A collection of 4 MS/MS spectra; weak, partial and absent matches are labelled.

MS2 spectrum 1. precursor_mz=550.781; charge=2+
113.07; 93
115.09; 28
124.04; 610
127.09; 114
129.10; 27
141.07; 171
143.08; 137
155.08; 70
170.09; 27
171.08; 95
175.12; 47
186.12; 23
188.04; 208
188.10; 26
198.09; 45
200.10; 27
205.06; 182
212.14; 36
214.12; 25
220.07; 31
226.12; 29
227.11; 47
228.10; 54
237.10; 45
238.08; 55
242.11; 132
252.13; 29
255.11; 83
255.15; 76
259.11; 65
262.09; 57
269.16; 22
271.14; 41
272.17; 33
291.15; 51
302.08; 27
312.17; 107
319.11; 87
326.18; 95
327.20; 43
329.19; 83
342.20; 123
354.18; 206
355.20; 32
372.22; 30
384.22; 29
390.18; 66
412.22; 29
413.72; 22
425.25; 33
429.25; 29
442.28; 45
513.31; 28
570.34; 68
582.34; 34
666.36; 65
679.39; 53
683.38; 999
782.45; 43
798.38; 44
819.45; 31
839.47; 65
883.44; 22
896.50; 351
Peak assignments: -
Suggested sequence: no peptide assigned

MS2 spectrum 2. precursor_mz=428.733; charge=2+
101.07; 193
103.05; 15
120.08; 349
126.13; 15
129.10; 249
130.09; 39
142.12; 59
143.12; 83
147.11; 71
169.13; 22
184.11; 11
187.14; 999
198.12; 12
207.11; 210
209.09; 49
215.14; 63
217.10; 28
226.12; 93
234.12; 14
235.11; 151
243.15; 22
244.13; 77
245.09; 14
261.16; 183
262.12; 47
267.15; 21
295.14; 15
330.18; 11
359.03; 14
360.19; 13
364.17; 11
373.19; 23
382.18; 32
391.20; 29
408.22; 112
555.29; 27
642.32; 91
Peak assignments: y1+ +K = 147.11 | y2+ +N = 261.16 | y3+ +F = 408.22 | y4+ +F = 555.29 | y5+ +S = 642.32 | b2+ +TL = 215.14 | y1-H2O+ = 129.10 | y1-NH3+ = 130.09 | y2-H2O+ = 243.15 | y2-NH3+ = 244.13 | y3-NH3+ = 391.20 | a2+ = 187.14 | SF-CO internal = 207.11 | SF-H2O internal = 217.10 | FN-CO internal = 234.12 | SF internal = 235.11 | FN internal = 262.12 | FF-CO internal = 267.15 | FF internal = 295.14 | SFF-H2O internal = 364.17 | SFF internal = 382.18 | F immonium = 120.08
Suggested sequence: TLSFFNK (confidence 0.95)
Protein's organism: Homo sapiens | Order taken from the database: T1-L2

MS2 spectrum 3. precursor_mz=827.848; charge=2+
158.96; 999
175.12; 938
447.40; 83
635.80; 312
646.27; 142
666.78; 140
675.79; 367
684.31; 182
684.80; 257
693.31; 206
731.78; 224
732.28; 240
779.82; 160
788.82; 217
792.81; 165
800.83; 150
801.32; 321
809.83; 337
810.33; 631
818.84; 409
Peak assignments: -
Suggested sequence: no peptide assigned

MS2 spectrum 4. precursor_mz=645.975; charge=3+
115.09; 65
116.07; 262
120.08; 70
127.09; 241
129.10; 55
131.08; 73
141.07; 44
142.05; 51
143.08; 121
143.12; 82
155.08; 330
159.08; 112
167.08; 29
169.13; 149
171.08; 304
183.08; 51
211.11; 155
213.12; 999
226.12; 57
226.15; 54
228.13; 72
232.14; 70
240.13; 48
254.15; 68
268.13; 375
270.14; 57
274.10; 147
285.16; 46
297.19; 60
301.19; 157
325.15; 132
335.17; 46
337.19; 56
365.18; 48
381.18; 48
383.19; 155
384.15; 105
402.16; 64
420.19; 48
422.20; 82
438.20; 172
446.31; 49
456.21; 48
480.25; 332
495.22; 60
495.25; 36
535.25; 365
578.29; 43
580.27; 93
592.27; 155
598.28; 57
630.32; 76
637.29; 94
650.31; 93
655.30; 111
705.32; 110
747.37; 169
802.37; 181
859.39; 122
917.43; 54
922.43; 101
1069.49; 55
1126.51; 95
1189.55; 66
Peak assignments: -
Suggested sequence: no peptide assigned

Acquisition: This sample is of Homo sapiens origin. Cleaved with trypsin. The mass spectrometer was Q Exactive.